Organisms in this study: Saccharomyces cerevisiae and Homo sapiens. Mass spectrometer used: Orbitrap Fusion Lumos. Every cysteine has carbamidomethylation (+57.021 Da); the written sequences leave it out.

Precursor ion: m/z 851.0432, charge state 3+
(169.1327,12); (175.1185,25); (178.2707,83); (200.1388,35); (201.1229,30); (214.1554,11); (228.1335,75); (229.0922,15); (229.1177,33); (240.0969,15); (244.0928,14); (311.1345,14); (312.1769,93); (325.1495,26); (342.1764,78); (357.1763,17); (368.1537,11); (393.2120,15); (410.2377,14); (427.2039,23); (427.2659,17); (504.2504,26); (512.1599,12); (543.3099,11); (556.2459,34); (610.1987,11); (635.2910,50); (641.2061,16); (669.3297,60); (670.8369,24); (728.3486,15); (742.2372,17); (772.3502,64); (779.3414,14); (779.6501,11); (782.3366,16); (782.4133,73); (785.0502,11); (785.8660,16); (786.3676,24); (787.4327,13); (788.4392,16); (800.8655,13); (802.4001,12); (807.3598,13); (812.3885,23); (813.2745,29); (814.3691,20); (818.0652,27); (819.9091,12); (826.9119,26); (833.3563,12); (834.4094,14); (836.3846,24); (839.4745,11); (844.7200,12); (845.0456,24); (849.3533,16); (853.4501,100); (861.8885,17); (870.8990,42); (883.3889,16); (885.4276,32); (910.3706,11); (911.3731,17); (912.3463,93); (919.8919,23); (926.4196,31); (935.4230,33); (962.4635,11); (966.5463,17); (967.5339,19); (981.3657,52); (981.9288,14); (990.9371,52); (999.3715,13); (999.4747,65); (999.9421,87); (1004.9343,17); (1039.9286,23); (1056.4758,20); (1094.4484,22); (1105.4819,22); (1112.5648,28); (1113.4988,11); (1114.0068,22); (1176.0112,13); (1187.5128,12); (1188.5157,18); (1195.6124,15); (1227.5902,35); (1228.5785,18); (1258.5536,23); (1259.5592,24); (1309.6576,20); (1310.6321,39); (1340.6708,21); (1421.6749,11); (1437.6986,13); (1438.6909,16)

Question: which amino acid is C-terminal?
R (arginine).

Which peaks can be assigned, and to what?
175.1185	y1+ +R
504.2504	y4+ +NTN
635.2910	y5+ +M
772.3502	y6+ +H
885.4276	y7+ +L
999.4747	y8+ +N
1112.5648	y9+ +I
1227.5902	y10+ +D
1340.6708	y11+ +L
670.8369	y11++
728.3486	y12++ +D
785.8660	y13++ +D
836.3846	y14++ +T
919.8919	y15++ +S(+79.97)
1105.4819	y18++ +IEE
228.1335	b2+ +LN
342.1764	b3+ +N
1437.6986	y12-H2O+
870.8990	y15-H3PO4++
911.3731	y15-NH3++
935.4230	y16-H3PO4++
999.9421	y17-H3PO4++
1039.9286	y17-H2O++
1056.4758	y18-H3PO4++
325.1495	b3-NH3+
200.1388	a2+
845.0456	precursor-H2O+++
357.1763	int NIE
786.3676	y13++ iso1
1228.5785	y10+ iso1
1438.6909	y12-H2O+ iso1

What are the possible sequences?
#1 LNNIEES(+79.97)TDDLDINLHMNTNR	probable
#2 LNNIEEST(+79.97)DDLDINLHMNTNR	outside chance
The peaks do not settle the modification site.

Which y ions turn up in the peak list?
y1, y4, y5, y6, y7, y8, y9, y10, y11, y12, y13, y14, y15 and y18.

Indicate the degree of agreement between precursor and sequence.
Expected m/z 851.0425; deviation +0.8 ppm.

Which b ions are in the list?
b2 and b3.

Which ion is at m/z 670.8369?
mz=670.8369; ion=y11++; description=the last 11 residues (LDINLHMNTNR), charge 2+